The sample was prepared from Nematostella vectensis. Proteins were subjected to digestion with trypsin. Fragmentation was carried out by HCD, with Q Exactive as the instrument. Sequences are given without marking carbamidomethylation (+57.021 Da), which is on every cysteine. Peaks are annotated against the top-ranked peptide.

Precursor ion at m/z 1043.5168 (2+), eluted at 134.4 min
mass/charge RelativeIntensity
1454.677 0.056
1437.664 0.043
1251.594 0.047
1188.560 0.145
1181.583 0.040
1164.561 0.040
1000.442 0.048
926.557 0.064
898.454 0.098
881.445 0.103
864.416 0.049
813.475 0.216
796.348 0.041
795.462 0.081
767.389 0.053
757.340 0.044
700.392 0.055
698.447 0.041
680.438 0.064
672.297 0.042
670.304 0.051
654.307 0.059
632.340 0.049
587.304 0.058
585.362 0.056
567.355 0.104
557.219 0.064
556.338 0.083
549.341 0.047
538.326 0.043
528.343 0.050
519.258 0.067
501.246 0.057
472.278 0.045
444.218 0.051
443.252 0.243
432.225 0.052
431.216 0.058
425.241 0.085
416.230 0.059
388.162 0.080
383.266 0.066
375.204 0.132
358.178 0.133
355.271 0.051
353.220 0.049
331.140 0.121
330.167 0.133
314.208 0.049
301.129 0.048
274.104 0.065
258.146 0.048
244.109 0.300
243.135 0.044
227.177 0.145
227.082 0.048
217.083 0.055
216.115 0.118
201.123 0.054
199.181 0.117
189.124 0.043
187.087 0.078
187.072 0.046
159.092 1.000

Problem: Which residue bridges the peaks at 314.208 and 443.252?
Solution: Spacing 129.044 -> glutamate (E), residue mass 129.043.

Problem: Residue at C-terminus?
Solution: Leucine or isoleucine (L/I)

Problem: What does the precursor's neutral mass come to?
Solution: Neutral mass: 2085.019 Da; formula: (m/z − 1.00728) × 2.

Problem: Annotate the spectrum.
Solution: 189.124 y2+; 375.204 y3+; 432.225 y4+; 519.258 y5+; 632.340 y6+; 1188.560 y12+; 227.177 b2+; 314.208 b3+; 443.252 b4+; 556.338 b5+; 1181.583 b11+; 1454.677 b14+; 501.246 y5-H2O+; 425.241 b4-H2O+; 538.326 b5-H2O+; 767.389 b7-NH3+; 881.445 b8-NH3+; 1164.561 b11-NH3+; 1251.594 b12-NH3+; 1437.664 b14-NH3+; 199.181 a2+; 528.343 a5+; 187.072 internal-DA; 201.123 internal-IS; 216.115 internal-GW-CO; 217.083 internal-SE; 243.135 internal-EI; 244.109 internal-GW; 258.146 internal-LSG; 274.104 internal-DAS; 301.129 internal-GWG; 330.167 internal-ISE; 331.140 internal-SGW; 388.162 internal-SGWG; 557.219 internal-PDASGE; 159.092 Imm-W

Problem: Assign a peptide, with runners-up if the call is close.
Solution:
#1 LISEINNNPDASGELSGWGL (0.99)

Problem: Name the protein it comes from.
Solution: Piwi1 (A0A286RTH9), residues 432 to 451; it is shared, with other genes numbering 1.

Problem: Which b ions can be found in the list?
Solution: b2, b3, b4, b5, b11 and b14.

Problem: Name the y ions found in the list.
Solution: y2, y3, y4, y5, y6 and y12.

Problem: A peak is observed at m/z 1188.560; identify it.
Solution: At m/z 1188.560 the ion is y12+, which denotes the last 12 residues (PDASGELSGWGL), charge 1+.